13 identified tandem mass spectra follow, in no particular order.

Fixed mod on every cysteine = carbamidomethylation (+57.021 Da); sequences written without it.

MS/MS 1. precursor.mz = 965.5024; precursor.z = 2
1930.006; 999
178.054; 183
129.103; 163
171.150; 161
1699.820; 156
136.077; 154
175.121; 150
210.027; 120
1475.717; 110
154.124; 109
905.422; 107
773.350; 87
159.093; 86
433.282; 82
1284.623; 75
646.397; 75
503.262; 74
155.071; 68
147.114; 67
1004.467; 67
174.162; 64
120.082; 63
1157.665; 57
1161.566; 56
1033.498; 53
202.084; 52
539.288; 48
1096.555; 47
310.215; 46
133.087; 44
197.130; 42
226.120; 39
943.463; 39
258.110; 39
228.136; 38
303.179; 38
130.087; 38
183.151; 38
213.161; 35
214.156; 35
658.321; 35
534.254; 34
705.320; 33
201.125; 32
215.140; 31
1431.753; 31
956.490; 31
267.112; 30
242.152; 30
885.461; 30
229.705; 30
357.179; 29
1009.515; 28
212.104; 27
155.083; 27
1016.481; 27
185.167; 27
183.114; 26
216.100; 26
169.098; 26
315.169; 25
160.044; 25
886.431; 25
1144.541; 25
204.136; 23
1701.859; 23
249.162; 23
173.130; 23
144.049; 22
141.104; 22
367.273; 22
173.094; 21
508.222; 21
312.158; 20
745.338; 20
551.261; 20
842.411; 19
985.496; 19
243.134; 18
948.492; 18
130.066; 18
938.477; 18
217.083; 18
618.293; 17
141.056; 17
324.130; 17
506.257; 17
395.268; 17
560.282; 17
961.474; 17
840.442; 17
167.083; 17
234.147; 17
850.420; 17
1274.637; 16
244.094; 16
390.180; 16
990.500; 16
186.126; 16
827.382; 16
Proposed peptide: GSLREDDLVSPDALSTVR [90%]
Molecular formula: C80H136N24O31 | Order taken from the database: G1-D6, S10-D12, A13-V17
Interpreted peaks:
y1: 175.121
y6: 646.397
b6: 658.321
b7: 773.350
b8: 886.431
parent-H2O²⁺: 956.490
b9: 985.496
y11: 1157.665
b12: 1284.623
parent: 1930.006

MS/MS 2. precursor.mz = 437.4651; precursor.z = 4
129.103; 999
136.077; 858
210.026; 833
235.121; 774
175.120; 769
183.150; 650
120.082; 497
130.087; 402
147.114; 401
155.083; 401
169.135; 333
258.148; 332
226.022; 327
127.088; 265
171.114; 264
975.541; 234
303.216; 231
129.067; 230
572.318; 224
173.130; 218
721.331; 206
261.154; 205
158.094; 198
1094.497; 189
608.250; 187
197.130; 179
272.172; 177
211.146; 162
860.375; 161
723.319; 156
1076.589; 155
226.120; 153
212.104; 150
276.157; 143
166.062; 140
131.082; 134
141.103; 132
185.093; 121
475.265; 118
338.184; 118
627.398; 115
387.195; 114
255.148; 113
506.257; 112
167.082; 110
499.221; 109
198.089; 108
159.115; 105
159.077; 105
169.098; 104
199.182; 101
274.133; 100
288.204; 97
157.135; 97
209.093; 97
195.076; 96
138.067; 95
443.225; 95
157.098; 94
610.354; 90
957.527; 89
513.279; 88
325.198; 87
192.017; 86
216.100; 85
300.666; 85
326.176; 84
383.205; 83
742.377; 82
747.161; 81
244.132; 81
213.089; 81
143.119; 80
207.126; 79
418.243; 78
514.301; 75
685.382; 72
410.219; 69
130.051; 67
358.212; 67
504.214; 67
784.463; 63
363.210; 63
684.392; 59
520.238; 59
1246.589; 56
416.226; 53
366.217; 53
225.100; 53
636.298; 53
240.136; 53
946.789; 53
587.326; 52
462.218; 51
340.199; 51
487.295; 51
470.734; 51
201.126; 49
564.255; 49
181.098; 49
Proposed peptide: GGPILGASPHHSSSGEEK [90%]
Molecular formula: C73H115N23O27 | Order taken from the database: G1-P3, I4-S8, G15-E16
Interpreted peaks:
y1-H2O: 129.103
y1-NH3: 130.087
y1: 147.114
b3: 212.104
y2-H2O: 258.148
y2: 276.157
y3-H2O: 387.195
y4: 462.218
y9²⁺: 499.221
y7: 723.319
y8: 860.375
y10: 1094.497

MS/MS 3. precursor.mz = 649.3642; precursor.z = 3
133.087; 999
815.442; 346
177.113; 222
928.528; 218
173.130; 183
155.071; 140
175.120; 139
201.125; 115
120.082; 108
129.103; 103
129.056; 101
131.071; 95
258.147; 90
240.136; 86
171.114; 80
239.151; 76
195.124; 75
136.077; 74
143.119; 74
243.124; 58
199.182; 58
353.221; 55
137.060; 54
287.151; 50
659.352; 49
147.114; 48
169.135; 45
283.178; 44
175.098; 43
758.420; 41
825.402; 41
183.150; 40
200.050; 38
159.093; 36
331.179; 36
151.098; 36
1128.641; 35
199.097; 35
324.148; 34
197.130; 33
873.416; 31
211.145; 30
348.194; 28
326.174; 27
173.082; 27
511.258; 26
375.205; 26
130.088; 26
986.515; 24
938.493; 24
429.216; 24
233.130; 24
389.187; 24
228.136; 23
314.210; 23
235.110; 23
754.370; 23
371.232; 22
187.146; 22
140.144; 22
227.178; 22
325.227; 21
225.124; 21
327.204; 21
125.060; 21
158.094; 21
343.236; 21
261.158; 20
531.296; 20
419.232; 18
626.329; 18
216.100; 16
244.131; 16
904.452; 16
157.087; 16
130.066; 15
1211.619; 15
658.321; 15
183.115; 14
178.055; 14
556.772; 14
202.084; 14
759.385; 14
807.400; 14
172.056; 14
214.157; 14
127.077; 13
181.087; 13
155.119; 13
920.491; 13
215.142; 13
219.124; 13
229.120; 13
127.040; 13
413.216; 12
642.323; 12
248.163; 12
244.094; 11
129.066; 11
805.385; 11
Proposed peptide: QDYLKGLSIIGVQQIDR [99%]
Molecular formula: C86H144N24O27 | Order taken from the database: Q1-D2, Y3-L7, S8-I9, Q14-D16
Interpreted peaks:
imm(Y): 136.077
y1-NH3: 158.094
y1: 175.120
a2: 216.100
b2: 244.094
y4: 531.296
y5-NH3: 642.323
y5: 659.352
y6: 758.420
y7: 815.442
y8: 928.528
y10: 1128.641

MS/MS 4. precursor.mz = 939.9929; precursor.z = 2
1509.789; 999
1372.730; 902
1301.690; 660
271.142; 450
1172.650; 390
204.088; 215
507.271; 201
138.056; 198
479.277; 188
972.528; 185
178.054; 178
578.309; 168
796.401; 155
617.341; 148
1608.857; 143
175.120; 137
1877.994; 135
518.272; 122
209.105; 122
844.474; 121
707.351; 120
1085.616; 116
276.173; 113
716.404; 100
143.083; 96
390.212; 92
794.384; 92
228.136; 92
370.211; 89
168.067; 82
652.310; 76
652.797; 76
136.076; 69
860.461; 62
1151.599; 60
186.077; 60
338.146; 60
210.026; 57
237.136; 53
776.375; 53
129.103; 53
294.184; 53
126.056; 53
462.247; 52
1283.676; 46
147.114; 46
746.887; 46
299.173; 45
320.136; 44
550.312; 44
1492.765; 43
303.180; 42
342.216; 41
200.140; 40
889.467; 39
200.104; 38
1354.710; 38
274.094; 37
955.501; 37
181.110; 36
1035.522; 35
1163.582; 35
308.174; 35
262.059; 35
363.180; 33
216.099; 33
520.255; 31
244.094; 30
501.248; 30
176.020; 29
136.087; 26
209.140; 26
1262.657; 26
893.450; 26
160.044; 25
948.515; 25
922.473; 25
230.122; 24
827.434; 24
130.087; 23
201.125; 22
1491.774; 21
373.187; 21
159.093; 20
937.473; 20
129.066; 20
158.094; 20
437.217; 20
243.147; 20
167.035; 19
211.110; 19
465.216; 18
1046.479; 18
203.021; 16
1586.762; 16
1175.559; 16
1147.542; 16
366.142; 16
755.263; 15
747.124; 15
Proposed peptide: AAQVHAESLQQVVQSQR [99%]
Molecular formula: C78H131N27O27 | Order taken from the database: none
Interpreted peaks:
b2: 143.083
y1-NH3: 158.094
y1: 175.120
HA-CO internal: 181.110
AQ internal: 200.104
QV-CO internal: 200.140
SL internal: 201.125
HA internal: 209.105
VH-CO internal: 209.140
QS internal: 216.099
QV internal: 228.136
VH internal: 237.136
a3: 243.147
b3: 271.142
AQV internal: 299.173
y2: 303.180
VHA internal: 308.174
HAE-H2O internal: 320.136
HAE internal: 338.146
a4: 342.216
b4: 370.211
y3-NH3: 373.187
y3: 390.212
VHAE internal: 437.217
a5: 479.277
y4-NH3: 501.248
b5: 507.271
y4: 518.272
a6: 550.312
b6: 578.309
y5: 617.341
b7: 707.351
y6: 716.404
y13-NH3²⁺: 746.887
b8-H2O: 776.375
b8: 794.384
y7: 844.474
b9-H2O: 889.467
y8-NH3: 955.501
y8: 972.528
b10: 1035.522
y9: 1085.616
b11: 1163.582
y10: 1172.650
b12: 1262.657
y11-H2O: 1283.676
y11: 1301.690
y12-H2O: 1354.710
y12: 1372.730
y13-H2O: 1491.774
y13-NH3: 1492.765
y13: 1509.789
y14: 1608.857

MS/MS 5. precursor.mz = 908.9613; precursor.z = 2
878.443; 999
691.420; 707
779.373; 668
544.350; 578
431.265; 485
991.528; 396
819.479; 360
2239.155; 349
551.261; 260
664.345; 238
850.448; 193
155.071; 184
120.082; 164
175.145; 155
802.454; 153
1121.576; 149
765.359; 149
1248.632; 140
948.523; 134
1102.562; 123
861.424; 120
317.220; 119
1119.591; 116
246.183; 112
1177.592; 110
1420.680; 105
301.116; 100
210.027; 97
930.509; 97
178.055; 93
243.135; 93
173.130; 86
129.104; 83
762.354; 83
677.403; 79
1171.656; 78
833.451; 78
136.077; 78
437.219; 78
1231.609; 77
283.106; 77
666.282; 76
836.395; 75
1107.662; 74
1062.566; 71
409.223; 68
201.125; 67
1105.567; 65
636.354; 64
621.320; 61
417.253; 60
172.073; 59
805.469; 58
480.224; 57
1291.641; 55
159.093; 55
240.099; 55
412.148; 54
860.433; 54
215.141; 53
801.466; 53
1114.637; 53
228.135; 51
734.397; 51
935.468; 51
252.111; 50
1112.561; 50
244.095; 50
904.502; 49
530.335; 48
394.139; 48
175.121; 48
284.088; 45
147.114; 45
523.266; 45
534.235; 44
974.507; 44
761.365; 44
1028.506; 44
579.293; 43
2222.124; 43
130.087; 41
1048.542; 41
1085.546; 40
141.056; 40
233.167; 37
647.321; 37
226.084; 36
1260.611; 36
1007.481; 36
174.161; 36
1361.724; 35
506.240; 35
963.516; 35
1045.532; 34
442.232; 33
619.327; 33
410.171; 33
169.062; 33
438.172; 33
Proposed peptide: AVAAQQQESATTQKAER [90%]
Molecular formula: C73H125N25O29 | Order taken from the database: A1-Q6, Q7-E8, T11-E16
Interpreted peaks:
y1: 175.121
y7: 833.451
y8: 904.502
y9-NH3: 974.507
y9: 991.528
y10-H2O: 1102.562
y11-NH3: 1231.609
y11: 1248.632

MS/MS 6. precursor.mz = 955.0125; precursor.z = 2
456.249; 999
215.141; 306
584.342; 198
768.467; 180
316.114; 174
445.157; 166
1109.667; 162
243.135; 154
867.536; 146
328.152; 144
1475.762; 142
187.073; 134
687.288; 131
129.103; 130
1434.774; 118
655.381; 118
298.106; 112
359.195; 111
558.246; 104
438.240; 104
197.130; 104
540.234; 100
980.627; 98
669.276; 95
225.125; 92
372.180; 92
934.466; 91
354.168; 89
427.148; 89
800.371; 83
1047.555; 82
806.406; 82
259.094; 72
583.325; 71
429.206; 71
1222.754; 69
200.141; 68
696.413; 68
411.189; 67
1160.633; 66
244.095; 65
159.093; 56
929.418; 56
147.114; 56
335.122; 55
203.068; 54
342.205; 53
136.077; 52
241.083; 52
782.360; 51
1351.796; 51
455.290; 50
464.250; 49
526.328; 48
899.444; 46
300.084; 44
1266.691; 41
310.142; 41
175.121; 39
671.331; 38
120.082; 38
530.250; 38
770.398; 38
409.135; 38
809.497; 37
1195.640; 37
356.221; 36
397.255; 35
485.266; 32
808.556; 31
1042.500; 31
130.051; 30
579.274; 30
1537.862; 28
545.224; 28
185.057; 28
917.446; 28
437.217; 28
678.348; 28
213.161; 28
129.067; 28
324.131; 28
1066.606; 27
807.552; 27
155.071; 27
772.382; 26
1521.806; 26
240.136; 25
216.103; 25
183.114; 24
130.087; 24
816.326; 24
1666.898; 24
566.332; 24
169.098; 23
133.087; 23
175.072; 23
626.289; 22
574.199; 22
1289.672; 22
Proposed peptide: EIEGEEIEIVLAKPPDK [99%]
Molecular formula: C85H141N19O30 | Order taken from the database: E1-I2, P15-D16
Interpreted peaks:
y1-H2O: 129.103
y1-NH3: 130.087
y1: 147.114
EG internal: 187.073
AK internal: 200.141
IV internal: 213.161
a2: 215.141
b2-H2O: 225.125
EE-H2O internal: 241.083
b2: 243.135
EE internal: 259.094
EGE-H2O internal: 298.106
PPD internal: 310.142
EGE internal: 316.114
EIV internal: 342.205
b3-H2O: 354.168
IEI internal: 356.221
y3: 359.195
b3: 372.180
b4-H2O: 411.189
b4: 429.206
y4-H2O: 438.240
EGEE internal: 445.157
IEIV internal: 455.290
y4: 456.249
EIEI internal: 485.266
a5: 530.250
b5-H2O: 540.234
b5: 558.246
y5-H2O: 566.332
y5: 584.342
y6: 655.381
b6-H2O: 669.276
b6: 687.288
y7: 768.467
a7: 772.382
b7-H2O: 782.360
b7: 800.371
y8: 867.536
b8: 929.418
y9: 980.627
b9: 1042.500
y10: 1109.667
y11: 1222.754
y12: 1351.796
y14: 1537.862
y15: 1666.898

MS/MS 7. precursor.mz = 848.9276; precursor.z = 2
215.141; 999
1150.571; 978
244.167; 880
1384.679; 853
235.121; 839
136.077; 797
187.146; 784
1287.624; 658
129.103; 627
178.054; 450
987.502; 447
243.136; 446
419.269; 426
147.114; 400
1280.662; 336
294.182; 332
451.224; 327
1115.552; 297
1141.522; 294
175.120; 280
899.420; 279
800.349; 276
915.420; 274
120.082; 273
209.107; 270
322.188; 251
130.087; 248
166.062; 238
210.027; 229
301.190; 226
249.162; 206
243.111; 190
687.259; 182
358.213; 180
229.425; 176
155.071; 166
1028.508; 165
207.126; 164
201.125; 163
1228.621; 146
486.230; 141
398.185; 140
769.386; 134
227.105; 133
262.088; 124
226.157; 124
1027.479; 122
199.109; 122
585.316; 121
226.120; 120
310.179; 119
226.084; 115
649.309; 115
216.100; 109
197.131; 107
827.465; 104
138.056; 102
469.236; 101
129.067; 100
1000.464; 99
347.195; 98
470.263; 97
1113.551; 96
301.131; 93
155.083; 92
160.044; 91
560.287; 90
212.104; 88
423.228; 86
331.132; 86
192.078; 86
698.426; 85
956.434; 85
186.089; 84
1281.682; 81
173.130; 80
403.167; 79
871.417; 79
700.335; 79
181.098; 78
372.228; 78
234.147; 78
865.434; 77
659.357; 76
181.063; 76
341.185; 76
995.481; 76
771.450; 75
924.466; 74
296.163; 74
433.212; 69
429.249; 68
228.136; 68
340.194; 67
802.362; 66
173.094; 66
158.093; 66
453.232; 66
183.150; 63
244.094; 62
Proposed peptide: EPLEISISQDVHDSK [90%]
Molecular formula: C72H117N19O28 | Order taken from the database: E1-P2, S8-Q9, H12-D13
Interpreted peaks:
y1-H2O: 129.103
y1-NH3: 130.087
y1: 147.114
a2: 199.109
b2: 227.105
y2: 234.147
b3: 340.194
b4-H2O: 451.224
b4: 469.236
y4: 486.230
y5: 585.316
y6: 700.335
y8: 915.420
y9: 1028.508
y10: 1115.552
y11: 1228.621

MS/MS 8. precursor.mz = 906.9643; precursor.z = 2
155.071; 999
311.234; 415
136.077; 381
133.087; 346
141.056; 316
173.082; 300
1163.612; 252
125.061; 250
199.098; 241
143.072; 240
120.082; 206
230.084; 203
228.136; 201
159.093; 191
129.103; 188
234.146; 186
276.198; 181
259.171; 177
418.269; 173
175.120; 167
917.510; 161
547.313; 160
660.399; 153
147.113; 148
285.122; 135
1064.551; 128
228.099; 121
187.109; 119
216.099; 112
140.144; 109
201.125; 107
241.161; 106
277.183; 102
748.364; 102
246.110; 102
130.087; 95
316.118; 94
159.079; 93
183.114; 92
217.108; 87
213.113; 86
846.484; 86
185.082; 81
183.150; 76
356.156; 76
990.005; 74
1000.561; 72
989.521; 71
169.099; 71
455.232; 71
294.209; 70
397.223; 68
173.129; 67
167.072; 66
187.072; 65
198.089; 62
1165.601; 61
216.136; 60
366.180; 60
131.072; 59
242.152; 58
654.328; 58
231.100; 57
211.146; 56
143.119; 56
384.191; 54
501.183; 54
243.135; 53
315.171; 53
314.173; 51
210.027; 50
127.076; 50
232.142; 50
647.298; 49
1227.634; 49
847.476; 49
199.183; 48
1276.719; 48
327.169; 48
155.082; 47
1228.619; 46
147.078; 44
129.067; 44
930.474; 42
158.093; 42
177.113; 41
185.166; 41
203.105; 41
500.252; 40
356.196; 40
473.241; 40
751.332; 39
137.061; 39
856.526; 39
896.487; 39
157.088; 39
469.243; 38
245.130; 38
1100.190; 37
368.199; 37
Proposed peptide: GAVSSALYM(+15.99)AWLEALSK [99%]
Molecular formula: C82H129N19O25S | Order taken from the database: G1-A2, S5-A6, A14-L15
Interpreted peaks:
b2: 129.067
y1-H2O: 129.103
y1-NH3: 130.087
imm(Y): 136.077
y1: 147.113
imm(W): 159.093
y2-H2O: 216.136
SSA-H2O internal: 228.099
b3: 228.136
y2: 234.146
SSA internal: 246.110
LEA internal: 314.173
b4: 315.171
b5-H2O: 384.191
y4: 418.269
b6-H2O: 455.232
b6: 473.241
AWLE internal: 500.252
y5: 547.313
y6: 660.399
y7: 846.484
y8: 917.510
y9-CH4SO: 1000.561
y9: 1064.551
y10-CH4SO: 1163.612
y10: 1227.634

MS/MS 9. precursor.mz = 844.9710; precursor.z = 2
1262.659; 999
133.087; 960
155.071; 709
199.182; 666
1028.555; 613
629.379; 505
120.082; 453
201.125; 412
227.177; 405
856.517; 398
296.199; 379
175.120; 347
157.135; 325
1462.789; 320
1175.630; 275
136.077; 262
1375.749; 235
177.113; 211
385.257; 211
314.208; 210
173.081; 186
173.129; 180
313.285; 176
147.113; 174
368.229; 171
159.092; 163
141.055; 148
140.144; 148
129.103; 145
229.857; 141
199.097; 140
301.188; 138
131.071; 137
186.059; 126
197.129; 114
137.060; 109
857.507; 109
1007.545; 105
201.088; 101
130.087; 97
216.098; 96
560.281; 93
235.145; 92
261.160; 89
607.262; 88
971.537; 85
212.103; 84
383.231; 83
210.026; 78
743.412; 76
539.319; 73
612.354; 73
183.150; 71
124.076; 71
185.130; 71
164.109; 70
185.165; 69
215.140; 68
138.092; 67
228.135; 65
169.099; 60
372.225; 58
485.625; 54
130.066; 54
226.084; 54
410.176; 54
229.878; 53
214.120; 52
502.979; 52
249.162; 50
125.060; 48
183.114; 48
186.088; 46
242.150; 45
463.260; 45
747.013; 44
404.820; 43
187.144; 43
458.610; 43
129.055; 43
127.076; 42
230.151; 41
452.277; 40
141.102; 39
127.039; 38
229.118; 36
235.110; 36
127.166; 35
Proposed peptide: LISISFGDLNPFPLR [99%]
Molecular formula: C80H125N19O21 | Order taken from the database: P11-F12, P13-L14
Interpreted peaks:
imm(F): 120.082
IS-CO internal: 173.129
y1: 175.120
IS-H2O internal: 183.114
a2: 199.182
IS internal: 201.125
NP internal: 212.103
b2: 227.177
LN internal: 228.135
DL internal: 229.118
SF internal: 235.110
b3-H2O: 296.199
b3: 314.208
y3-NH3: 368.229
y3: 385.257
y5-NH3: 612.354
y5: 629.379
y6: 743.412
y7: 856.517
y8: 971.537
y9: 1028.555
y10: 1175.630
y11: 1262.659
y12: 1375.749
y13: 1462.789

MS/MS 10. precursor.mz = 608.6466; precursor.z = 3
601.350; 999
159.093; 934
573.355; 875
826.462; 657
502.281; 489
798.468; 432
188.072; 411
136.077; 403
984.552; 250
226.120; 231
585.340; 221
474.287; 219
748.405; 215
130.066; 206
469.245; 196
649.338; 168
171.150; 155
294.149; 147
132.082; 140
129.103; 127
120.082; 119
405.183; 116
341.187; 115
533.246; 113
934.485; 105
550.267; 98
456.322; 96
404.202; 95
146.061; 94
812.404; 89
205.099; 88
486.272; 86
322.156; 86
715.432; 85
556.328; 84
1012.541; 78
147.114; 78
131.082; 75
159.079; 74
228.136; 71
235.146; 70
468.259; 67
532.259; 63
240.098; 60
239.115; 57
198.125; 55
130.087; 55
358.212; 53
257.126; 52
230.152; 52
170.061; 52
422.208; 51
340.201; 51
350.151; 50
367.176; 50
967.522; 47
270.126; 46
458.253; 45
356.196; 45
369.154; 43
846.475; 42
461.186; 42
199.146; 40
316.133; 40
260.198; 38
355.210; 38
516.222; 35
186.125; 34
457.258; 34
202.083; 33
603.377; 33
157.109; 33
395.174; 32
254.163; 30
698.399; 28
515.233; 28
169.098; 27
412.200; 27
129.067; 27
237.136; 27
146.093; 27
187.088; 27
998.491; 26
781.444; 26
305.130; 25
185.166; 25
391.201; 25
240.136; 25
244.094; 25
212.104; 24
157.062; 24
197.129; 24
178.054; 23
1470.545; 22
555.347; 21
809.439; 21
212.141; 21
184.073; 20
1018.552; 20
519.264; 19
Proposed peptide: RPTFVPQWYVQQM(+15.99)K [99%]
Molecular formula: C85H126N22O21S | Order taken from the database: R1-P2
Interpreted peaks:
imm(F): 120.082
y1-H2O: 129.103
y1-NH3: 130.087
imm(Y): 136.077
y1: 147.114
imm(W): 159.093
VP internal: 197.129
PQ-CO internal: 198.125
PQ internal: 226.120
VQ internal: 228.136
y2-CH4SO: 230.152
b2-NH3: 237.136
b2: 254.163
QQ internal: 257.126
y2: 294.149
WY-CO internal: 322.156
b6-NH3²⁺: 341.187
WY internal: 350.151
b3: 355.210
VQQ internal: 356.196
y3-CH4SO: 358.212
YVQ internal: 391.201
y3-H2O: 404.202
y3-NH3: 405.183
PQW internal: 412.200
y3: 422.208
a4: 474.287
y4-CH4SO: 486.272
b4: 502.281
y4-H2O: 532.259
y4-NH3: 533.246
y4: 550.267
a5: 573.355
y5-CH4SO: 585.340
b5: 601.350
y5: 649.338
b6: 698.399
y6-CH4SO: 748.405
a7: 798.468
b7-NH3: 809.439
y6: 812.404
b7: 826.462
y7-CH4SO: 934.485
a8: 984.552
y7: 998.491
b8: 1012.541

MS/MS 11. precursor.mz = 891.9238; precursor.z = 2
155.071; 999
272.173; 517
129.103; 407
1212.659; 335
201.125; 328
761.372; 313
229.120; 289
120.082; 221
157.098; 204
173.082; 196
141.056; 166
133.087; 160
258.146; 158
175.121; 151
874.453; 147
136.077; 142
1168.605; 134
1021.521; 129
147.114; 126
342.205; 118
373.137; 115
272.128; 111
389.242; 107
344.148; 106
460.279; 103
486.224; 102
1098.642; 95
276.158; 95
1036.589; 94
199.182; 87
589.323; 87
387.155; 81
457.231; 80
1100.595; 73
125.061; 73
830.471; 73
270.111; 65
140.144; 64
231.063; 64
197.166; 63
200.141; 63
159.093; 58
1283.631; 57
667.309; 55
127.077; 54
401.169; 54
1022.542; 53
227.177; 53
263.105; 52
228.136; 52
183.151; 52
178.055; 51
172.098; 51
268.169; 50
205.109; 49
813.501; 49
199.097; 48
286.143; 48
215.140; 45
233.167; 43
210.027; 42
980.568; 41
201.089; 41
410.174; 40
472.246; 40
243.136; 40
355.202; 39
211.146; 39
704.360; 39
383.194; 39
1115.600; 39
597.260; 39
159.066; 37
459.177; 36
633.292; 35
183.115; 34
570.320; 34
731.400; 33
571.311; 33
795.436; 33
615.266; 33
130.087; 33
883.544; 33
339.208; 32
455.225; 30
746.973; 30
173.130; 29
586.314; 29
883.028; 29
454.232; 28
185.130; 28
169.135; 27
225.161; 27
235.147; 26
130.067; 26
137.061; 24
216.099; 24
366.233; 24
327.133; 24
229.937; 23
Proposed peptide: GVDDLDFFIGDEAIEK [90%]
Molecular formula: C80H119N17O29 | Order taken from the database: G1-V2
Interpreted peaks:
imm(F): 120.082
a2: 129.103
y1-NH3: 130.087
y1: 147.114
b2: 157.098
y2-H2O: 258.146
b3: 272.128
y2: 276.158
IGD internal: 286.143
DDL internal: 344.148
GDEA internal: 373.137
b4: 387.155
y3: 389.242
DFF internal: 410.174
DDLD internal: 459.177
y4: 460.279
y5-H2O: 571.311
y5: 589.323
b6-H2O: 597.260
b6: 615.266
y6: 704.360
y7: 761.372
y8: 874.453
y9: 1021.521
y10: 1168.605
y11: 1283.631

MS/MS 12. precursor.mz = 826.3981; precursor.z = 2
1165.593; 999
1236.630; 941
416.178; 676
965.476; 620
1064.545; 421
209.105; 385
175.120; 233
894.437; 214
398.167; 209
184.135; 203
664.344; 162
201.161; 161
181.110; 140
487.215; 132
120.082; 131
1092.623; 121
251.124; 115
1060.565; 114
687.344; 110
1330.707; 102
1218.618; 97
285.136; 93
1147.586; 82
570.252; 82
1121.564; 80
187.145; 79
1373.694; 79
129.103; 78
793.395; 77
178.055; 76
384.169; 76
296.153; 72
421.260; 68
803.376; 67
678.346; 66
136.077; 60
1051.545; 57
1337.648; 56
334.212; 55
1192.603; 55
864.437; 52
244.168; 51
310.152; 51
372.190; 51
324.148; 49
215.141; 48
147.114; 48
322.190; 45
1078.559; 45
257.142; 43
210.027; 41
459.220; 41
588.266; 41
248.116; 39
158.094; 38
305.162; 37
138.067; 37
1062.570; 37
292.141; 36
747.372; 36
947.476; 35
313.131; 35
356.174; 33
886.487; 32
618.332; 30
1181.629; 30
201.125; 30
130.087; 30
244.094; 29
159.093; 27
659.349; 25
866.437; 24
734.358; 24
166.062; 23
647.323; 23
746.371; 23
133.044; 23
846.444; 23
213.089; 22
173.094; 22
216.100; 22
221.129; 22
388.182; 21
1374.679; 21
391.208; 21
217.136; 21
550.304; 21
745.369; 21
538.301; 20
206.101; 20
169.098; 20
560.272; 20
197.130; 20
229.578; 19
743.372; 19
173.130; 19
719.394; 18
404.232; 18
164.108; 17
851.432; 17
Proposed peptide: MFHATVATENEVFR [99%]
Molecular formula: C73H110N20O22S | Order taken from the database: M1-F2
Interpreted peaks:
imm(F): 120.082
y1-NH3: 158.094
AT internal: 173.094
TV-CO internal: 173.130
y1: 175.120
HA-CO internal: 181.110
TV internal: 201.125
HA internal: 209.105
EN-CO internal: 216.100
EN internal: 244.094
a2: 251.124
FH-CO internal: 257.142
FH internal: 285.136
HAT-H2O internal: 292.141
y2-NH3: 305.162
HAT internal: 310.152
y2: 322.190
FHA internal: 356.174
a3: 388.182
b3-H2O: 398.167
y3-NH3: 404.232
b3: 416.178
y3: 421.260
a4: 459.220
b4: 487.215
y4: 550.304
a5: 560.272
b5-H2O: 570.252
b5: 588.266
y5-NH3: 647.323
y5: 664.344
y12-H2O²⁺: 678.346
y12²⁺: 687.344
y6: 793.395
y7: 894.437
y8: 965.476
y9: 1064.545
y10-H2O: 1147.586
y10: 1165.593
y11-H2O: 1218.618
y11: 1236.630
y12: 1373.694

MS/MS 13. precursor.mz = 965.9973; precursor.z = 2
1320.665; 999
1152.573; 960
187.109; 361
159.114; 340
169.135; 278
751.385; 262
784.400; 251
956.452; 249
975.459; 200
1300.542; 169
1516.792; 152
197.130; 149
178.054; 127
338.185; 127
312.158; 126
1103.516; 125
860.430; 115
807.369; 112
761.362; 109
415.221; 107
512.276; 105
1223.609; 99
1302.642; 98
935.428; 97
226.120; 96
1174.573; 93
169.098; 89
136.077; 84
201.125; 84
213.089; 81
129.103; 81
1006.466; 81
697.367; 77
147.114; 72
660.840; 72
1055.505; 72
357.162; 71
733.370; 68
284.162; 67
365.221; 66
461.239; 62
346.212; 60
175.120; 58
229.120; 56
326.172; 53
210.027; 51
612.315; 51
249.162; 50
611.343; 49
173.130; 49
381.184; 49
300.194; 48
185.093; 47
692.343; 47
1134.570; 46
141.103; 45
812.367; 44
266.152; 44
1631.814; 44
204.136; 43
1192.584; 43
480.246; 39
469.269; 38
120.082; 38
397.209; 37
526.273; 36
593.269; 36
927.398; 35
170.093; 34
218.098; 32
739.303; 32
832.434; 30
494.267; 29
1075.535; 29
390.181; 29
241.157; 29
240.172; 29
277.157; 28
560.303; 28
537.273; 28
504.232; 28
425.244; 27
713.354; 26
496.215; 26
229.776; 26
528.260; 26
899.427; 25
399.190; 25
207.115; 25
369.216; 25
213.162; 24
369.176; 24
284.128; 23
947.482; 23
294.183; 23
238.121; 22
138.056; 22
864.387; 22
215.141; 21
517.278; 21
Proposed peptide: SVIDPVPAPVGDSHVDGAAK [99%]
Molecular formula: C84H135N23O29 | Order taken from the database: S1-V2, G17-A19
Interpreted peaks:
y1-H2O: 129.103
y1: 147.114
a2: 159.114
b2-H2O: 169.098
PV-CO internal: 169.135
DP-CO internal: 185.093
b2: 187.109
PV internal: 197.130
y2-NH3: 201.125
DP internal: 213.089
VI internal: 213.162
ID internal: 229.120
PAP internal: 266.152
PVP internal: 294.183
b3: 300.194
DPV internal: 312.158
IDP internal: 326.172
y4: 346.212
PVPA internal: 365.221
b4-H2O: 397.209
b4: 415.221
VIDP internal: 425.244
y5: 461.239
b5-H2O: 494.267
b5: 512.276
y11²⁺: 528.260
PAPVGD internal: 537.273
y6: 560.303
PVGDSH internal: 593.269
b6: 611.343
y13²⁺: 612.315
y14²⁺: 660.840
y7: 697.367
y8: 784.400
y9: 899.427
y10: 956.452
y12-H2O: 1134.570
y12: 1152.573
y13: 1223.609
y14-H2O: 1302.642
y14: 1320.665
y16: 1516.792
y17: 1631.814

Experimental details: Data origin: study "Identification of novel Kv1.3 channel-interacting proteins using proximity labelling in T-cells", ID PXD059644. The sample originates from Homo sapiens. Proximity-labelling proteomics to find proteins interacting with the Kv1.3 potassium channel in Jurkat T cells. TurboID was fused to the N or C terminus of Kv1.3, or to a C-terminal fusion lacking the PDZ-binding motif, and stably expressed. Biotinylated proteins (streptavidin pull-down) and whole-cell proteomes were compared with untransduced control cells (n=3 per group). Digest: trypsin. Instrument = Q Exactive. Fragment peaks have been charge-reduced to 1+ wherever their charge could be determined.